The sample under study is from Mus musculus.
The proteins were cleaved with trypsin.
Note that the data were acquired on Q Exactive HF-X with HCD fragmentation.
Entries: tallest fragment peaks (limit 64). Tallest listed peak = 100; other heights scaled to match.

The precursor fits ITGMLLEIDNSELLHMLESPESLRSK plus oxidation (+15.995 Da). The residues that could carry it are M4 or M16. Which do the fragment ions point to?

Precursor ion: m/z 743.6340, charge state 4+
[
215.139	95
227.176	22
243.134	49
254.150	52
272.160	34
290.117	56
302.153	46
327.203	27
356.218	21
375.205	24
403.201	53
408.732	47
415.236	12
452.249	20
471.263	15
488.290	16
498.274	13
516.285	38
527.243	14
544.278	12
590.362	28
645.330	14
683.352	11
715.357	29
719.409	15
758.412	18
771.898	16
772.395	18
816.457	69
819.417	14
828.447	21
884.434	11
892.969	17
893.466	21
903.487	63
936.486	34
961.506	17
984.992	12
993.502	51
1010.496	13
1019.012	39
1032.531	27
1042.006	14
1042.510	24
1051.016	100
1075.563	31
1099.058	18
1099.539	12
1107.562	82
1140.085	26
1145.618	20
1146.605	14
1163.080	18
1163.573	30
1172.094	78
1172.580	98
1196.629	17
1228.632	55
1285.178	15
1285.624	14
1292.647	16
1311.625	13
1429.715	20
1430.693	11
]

The peptide is ITGMLLEIDNSELLHM[Oxidation]LESPESLRSK; the site is M16. On the basis of y18(2+) at 1051.016, y19(2+) at 1107.562 and y20(2+) at 1172.094, the site that fits is M16, not M4.

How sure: confident
Fragment assignments:
590.36 → y5
719.41 → y6
816.46 → y7
408.73 → y7(2+)
903.49 → y8
452.25 → y8(2+)
1032.53 → y9
1145.62 → y10
1292.65 → y11
715.36 → y12(2+)
771.90 → y13(2+)
828.45 → y14(2+)
892.97 → y15(2+)
936.49 → y16(2+)
993.50 → y17(2+)
1051.02 → y18(2+)
1107.56 → y19(2+)
1172.09 → y20(2+)
1228.63 → y21(2+)
819.42 → y21(3+)
1285.18 → y22(2+)
215.14 → b2
272.16 → b3
403.20 → b4
516.29 → b5
758.41 → b7
1429.72 → b13
984.99 → y17-NH3(2+)
1019.01 → y18-CH4SO(2+)
1042.01 → y18-H2O(2+)
1042.51 → y18-NH3(2+)
1075.56 → y19-CH4SO(2+)
1099.06 → y19-NH3(2+)
1140.09 → y20-CH4SO(2+)
1163.08 → y20-H2O(2+)
1163.57 → y20-NH3(2+)
1196.63 → y21-CH4SO(2+)
254.15 → b3-H2O
498.27 → b5-H2O
961.51 → b17-H2O(2+)
375.21 → a4
488.29 → a5
227.18 → int LL
243.13 → int LE
290.12 → int TGM
302.15 → int GML
356.22 → int LLE
415.24 → int GMLL
772.40 → y13(2+) M+1
893.47 → y15(2+) M+1